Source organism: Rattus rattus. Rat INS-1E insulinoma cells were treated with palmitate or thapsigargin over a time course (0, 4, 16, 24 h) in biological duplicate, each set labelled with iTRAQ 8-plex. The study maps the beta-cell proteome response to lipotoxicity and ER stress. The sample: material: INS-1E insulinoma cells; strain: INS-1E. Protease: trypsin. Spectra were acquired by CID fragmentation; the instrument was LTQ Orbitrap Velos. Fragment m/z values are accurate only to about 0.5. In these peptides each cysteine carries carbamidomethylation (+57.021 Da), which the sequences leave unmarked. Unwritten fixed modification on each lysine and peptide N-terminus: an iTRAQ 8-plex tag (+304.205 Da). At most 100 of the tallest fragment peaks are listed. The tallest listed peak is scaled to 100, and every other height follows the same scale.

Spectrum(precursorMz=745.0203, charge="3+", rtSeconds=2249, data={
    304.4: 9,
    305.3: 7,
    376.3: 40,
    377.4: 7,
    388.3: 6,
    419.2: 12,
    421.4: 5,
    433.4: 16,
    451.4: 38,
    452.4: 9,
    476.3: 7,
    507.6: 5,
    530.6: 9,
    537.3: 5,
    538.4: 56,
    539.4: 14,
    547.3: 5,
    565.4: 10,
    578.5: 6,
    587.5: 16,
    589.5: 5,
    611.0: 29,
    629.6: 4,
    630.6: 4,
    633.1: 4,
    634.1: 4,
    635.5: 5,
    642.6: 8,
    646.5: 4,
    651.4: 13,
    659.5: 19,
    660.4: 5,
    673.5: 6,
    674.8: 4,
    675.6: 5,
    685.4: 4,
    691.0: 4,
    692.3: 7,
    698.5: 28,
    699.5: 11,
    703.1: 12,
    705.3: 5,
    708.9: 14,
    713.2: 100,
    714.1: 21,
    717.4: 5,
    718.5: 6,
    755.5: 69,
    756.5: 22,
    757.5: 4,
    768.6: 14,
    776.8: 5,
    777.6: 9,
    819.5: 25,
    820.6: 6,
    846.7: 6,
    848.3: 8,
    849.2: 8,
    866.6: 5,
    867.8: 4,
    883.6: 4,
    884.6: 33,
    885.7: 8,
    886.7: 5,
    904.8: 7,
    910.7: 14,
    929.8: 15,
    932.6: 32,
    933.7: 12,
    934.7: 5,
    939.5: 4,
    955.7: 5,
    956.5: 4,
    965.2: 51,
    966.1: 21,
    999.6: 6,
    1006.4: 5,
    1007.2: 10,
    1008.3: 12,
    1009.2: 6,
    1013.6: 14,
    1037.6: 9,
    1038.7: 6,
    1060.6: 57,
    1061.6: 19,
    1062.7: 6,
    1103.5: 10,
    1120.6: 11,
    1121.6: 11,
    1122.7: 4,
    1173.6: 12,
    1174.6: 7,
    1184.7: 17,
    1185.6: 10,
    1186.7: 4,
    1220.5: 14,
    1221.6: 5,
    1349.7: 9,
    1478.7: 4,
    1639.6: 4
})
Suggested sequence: AGPECLQCEEGCSK
Match confidence: 0.99
PTMs: only the fixed ones; Cleavages seen: 12 of 13; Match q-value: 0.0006; Precursor neutral mass: 2232.039 Da
Identified fragments: 376.3: b1 | 377.4: b1 M+1 | 433.4: b2 | 451.4: y1 | 452.4: y1 M+1 | 538.4: y2 | 539.4: y2 M+1 | 587.5: y7^2 | 611.0: b8^2 | 642.6: y8-H2O^2 | 651.4: y8^2 | 659.5: b4 | 660.4: b4 M+1 | 675.6: b9^2 | 698.5: y3 | 699.5: y3 M+1 | 755.5: y4 | 756.5: y4 M+1 | 768.6: b11^2 | 819.5: b5 | 820.6: b5 M+1 | 884.6: y5 | 885.7: y5 M+1 | 929.8: y13^2 | 932.6: b6 | 933.7: b6 M+1 | 1013.6: y6 | 1060.6: b7 | 1061.6: b7 M+1 | 1173.6: y7 | 1174.6: y7 M+1 | 1220.5: b8 | 1221.6: b8 M+1 | 1349.7: b9 | 1478.7: b10